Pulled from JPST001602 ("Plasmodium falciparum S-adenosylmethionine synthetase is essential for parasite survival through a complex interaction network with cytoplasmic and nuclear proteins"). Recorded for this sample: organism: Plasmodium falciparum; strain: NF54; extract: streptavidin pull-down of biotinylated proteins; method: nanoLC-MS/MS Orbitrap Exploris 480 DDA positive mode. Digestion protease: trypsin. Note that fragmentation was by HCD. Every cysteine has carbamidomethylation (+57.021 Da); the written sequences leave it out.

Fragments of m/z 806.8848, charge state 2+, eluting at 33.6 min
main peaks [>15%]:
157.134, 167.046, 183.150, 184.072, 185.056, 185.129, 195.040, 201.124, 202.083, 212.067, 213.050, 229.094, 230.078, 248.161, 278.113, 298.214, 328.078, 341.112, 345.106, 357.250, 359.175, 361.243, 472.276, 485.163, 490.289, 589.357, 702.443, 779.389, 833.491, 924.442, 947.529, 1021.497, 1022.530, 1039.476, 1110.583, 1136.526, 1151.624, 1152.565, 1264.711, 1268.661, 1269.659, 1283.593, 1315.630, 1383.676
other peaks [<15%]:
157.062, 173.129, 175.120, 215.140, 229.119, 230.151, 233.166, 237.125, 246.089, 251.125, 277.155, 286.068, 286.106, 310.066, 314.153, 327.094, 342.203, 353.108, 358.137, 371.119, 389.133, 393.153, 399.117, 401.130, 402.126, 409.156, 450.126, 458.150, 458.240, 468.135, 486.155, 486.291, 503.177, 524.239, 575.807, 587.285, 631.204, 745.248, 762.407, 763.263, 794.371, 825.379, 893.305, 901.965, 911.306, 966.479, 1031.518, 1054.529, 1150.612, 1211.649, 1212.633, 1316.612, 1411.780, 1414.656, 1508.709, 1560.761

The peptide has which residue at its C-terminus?
The residue is lysine (K).

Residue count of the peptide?
14 residues long.

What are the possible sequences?
NDDGTYNMIVEITK
Reliability: 99%

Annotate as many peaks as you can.
230.078 -> b2; 248.161 -> y2; 1110.583 -> y9; 589.357 -> y5; 490.289 -> y4; 947.529 -> y8; 702.443 -> y6; 202.083 -> a2; 361.243 -> y3; 833.491 -> y7; 212.067 -> b2-H2O; 345.106 -> b3; 1269.659 -> y11 isotope; 1268.661 -> y11; 1383.676 -> y12; 201.124 -> internal VE-CO; 485.163 -> b5-H2O; 278.113 -> internal YN; 213.050 -> b2-NH3; 359.175 -> internal NMI; 328.078 -> b3-NH3; 472.276 -> y4-H2O; 327.094 -> b3-H2O; 402.126 -> b4; 1211.649 -> y10; 486.155 -> b5-NH3; 230.151 -> y2-H2O; 409.156 -> internal YNM; 503.177 -> b5; 342.203 -> internal IVE; 229.119 -> internal VE; 763.263 -> b7-NH3; 389.133 -> internal DDGT; 893.305 -> b8-H2O; 215.140 -> internal IT; 246.089 -> internal NM
Likely co-fragmented peptide: NNEEENNYFIKPYFEEPLK (3+, m/z 806.38): 229.094 -> b2; 357.250 -> y3; 358.137 -> b3; 486.291 -> y4; 762.407 -> y6; 1022.530 -> y8; 1150.612 -> y9